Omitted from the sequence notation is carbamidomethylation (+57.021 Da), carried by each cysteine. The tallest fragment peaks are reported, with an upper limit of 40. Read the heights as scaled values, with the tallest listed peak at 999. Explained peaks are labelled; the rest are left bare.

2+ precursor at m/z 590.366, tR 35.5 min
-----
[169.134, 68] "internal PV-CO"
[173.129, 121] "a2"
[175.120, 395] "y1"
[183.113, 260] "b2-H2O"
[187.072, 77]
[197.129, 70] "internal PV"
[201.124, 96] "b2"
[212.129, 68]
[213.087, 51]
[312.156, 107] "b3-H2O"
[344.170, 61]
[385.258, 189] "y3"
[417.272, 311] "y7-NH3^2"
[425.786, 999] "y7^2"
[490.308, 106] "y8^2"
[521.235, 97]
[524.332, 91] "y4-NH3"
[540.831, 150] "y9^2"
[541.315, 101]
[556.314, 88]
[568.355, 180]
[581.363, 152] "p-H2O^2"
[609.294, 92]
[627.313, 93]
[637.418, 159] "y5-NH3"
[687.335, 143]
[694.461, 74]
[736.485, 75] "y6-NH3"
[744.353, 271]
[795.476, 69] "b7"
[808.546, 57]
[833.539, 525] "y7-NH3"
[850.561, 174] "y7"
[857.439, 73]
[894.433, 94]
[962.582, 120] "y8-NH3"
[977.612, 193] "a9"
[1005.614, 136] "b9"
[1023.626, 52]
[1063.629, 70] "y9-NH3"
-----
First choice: VTEPVLRPIR
Reliability: 99%
Modified residues: none
Chemical formula: C53H94N16O14
Share of listed intensity explained: 73%
Cleavages seen: 5 of 9
Protein: YGGT family protein (BruAb1_1967, Q57AR3)
Protein's organism: Brucella abortus
Measured neutral mass: 1178.717 Da
Stretches of unproven order: P4-R7, P8-I9
Likely also present: QPASTAAVGELGPDEAQK (3+), giving b7 627.31, y6 687.34, y7 744.35, y8 857.44

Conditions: Sampled organism(s): Brucella abortus. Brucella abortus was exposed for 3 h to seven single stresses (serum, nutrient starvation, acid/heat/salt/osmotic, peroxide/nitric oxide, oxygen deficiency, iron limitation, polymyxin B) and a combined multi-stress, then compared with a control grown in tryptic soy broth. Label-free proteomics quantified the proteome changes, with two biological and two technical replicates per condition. Recorded for this sample: strain: 104-M; material: cells. The protein sample was treated with trypsin for digestion. Tandem mass spectra were obtained on Q Exactive.